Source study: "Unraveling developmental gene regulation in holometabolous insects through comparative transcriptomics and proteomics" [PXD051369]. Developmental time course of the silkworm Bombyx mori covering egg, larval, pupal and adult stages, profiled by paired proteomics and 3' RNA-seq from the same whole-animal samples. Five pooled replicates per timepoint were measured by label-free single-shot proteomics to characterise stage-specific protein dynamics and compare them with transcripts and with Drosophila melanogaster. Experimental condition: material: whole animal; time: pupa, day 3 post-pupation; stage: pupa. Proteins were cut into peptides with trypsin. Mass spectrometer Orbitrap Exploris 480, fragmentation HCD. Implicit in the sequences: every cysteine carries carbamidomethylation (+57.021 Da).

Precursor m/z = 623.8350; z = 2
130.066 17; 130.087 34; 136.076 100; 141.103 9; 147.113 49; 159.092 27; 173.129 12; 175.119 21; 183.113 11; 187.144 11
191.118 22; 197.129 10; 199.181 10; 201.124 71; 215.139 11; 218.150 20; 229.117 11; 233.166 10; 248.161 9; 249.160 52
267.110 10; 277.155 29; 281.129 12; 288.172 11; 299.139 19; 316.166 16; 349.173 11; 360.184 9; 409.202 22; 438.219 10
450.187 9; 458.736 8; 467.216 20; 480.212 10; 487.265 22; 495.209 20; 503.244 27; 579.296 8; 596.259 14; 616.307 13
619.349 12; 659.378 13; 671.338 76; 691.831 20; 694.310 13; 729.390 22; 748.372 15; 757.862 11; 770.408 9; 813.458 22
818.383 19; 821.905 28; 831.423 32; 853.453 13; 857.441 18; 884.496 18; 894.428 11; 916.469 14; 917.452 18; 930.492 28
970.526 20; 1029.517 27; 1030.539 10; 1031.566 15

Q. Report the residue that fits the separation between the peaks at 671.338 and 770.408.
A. A gap of 99.070 fits valine (V), residue mass 99.068.

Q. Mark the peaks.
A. 130.087 [y1-NH3]; 136.076 [immonium Y]; 147.113 [y1]; 249.160 [a2]; 277.155 [b2]; 349.173 [y3]; 503.244 [y5]; 671.338 [y7]; 770.408 [y8]; 857.441 [y9]; 970.526 [y10]

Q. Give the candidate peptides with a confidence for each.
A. YLLSVPAGPSDK, probability 90%

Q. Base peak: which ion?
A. It is immonium Y at m/z 136.076: the immonium ion of tyrosine.

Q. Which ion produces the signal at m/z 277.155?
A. m/z 277.155 is identified as b2, representing the first 2 residues (YL), charge 1+.